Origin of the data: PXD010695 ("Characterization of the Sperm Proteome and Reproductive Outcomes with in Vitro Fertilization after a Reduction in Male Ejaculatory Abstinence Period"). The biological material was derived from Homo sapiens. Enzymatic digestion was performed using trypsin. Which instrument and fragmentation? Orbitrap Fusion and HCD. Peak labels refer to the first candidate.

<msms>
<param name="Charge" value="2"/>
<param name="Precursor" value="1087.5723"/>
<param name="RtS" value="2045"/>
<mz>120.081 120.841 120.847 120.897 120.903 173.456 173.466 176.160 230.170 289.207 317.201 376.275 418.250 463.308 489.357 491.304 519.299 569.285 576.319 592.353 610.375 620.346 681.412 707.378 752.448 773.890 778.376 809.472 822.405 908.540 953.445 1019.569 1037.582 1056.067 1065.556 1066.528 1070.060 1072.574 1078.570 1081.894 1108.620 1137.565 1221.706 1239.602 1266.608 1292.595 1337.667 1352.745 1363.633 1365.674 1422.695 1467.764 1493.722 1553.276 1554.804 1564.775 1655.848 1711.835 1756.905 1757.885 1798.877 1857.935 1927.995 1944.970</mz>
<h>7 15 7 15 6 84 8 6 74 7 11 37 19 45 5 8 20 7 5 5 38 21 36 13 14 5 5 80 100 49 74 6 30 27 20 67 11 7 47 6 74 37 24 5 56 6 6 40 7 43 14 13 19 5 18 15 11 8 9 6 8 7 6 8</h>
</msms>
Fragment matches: 376.275: y1; 463.308: y2; 610.375: y3; 681.412: y4; 752.448: y5; 809.472: y6; 908.540: y7; 1037.582: y8; 1108.620: y9; 1221.706: y10; 1352.745: y11; 1467.764: y12; 1554.804: y13; 1655.848: y14; 1756.905: y15; 1857.935: y16; 317.201: b1; 418.250: b2; 519.299: b3; 620.346: b4; 707.378: b5; 822.405: b6; 953.445: b7; 1066.528: b8; 1137.565: b9; 1266.608: b10; 1365.674: b11; 1422.695: b12; 1493.722: b13; 1564.775: b14; 1711.835: b15; 1798.877: b16; 1019.569: y8-H2O; 289.207: a1; 491.304: a3; 592.353: a4; 1078.570: p-H2O++; 120.081: Imm-F; 230.170: tag ion
Peptide: [+229.1629]-STTTSDMIAEVGAAFSK[+229.1629]
Confidence: confident, 99%
Elemental formula: C88[13C]8H158N20[15N]2O32S
Monoisotopic mass: 2173.1342 Da
Mass error: -1.9 ppm
Intensity explained: 81%
Bond coverage: 16 of 16
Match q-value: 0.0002
Source protein: ATP-dependent (S)-NAD(P)H-hydrate dehydratase (NAXD, Q8IW45)
Location: 327-343
Species: Homo sapiens
Order not fixed by the main ion series: none